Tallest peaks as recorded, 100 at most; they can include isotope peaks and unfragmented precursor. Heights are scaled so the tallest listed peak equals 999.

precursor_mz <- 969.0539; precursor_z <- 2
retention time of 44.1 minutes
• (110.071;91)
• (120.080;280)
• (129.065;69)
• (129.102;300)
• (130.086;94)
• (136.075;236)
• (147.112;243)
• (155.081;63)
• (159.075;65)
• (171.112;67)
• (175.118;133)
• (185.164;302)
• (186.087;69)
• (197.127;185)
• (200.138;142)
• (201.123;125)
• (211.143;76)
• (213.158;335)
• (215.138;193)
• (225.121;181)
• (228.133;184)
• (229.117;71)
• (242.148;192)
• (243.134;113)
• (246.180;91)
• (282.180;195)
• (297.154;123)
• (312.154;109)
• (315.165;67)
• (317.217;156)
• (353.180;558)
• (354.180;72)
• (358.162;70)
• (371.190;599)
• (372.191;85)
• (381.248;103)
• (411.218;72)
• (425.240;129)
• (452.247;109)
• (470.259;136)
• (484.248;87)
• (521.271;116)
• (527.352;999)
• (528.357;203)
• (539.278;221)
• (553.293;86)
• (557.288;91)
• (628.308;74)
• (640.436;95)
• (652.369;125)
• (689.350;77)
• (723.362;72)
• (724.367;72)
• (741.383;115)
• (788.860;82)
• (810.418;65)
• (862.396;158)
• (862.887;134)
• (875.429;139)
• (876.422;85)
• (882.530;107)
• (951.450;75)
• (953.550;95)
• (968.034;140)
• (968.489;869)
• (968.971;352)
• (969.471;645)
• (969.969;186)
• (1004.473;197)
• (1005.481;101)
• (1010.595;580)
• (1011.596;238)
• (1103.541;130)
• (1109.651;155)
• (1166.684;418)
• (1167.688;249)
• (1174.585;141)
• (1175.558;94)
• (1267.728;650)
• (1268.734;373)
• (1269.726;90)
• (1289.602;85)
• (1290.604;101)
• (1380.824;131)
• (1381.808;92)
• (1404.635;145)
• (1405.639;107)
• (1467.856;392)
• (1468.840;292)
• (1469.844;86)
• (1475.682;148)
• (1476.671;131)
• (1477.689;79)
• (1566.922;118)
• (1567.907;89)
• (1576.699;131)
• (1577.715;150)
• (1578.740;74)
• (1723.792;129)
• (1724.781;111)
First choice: ELQVSITGVGANQLPIAVK, probability 0.99
Molecular formula: C86H149N23O27
Error: -3.1 ppm
Cleavages seen: 13 of 18
Precursor neutral mass: 1936.093 Da
Termini: one end was not made by the enzyme
Order not shown by the fragments: E1-L2, G8-V9, G10-A11, N12-Q13, P15-I16
What each peak is: [(129.07, "GA internal"), (129.10, "y1-H2O"), (130.09, "y1-NH3"), (147.11, "y1"), (159.08, "TG internal"), (171.11, "AV internal"), (186.09, "AN internal"), (200.14, "QV-CO internal"), (201.12, "SI internal"), (211.14, "LP internal"), (215.14, "a2"), (225.12, "b2-H2O"), (228.13, "QV internal"), (242.15, "LQ internal"), (243.13, "b2"), (246.18, "y2"), (282.18, "PIA internal"), (297.15, "QVS-H2O internal"), (315.17, "QVS internal"), (317.22, "y3"), (353.18, "b3-H2O"), (354.18, "b3-H2O iso1"), (371.19, "b3"), (372.19, "b3 iso1"), (381.25, "PIAV internal"), (452.25, "b4-H2O"), (470.26, "b4"), (527.35, "y5"), (528.36, "y5 iso1"), (539.28, "b5-H2O"), (557.29, "b5"), (640.44, "y6"), (652.37, "b6-H2O"), (882.53, "y8"), (1010.60, "y10"), (1011.60, "y10 iso1"), (1166.68, "y12"), (1167.69, "y12 iso1"), (1267.73, "y13"), (1268.73, "y13 iso1"), (1269.73, "y13 iso2"), (1380.82, "y14"), (1467.86, "y15"), (1566.92, "y16")]

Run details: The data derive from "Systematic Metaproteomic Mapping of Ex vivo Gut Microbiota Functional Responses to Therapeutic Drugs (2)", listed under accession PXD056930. The sample: organism: human gut metagenome; material: feces (ex vivo cultured gut microbiota). The protease here was trypsin. Instrument: Orbitrap Exploris 480 (fragmentation by HCD).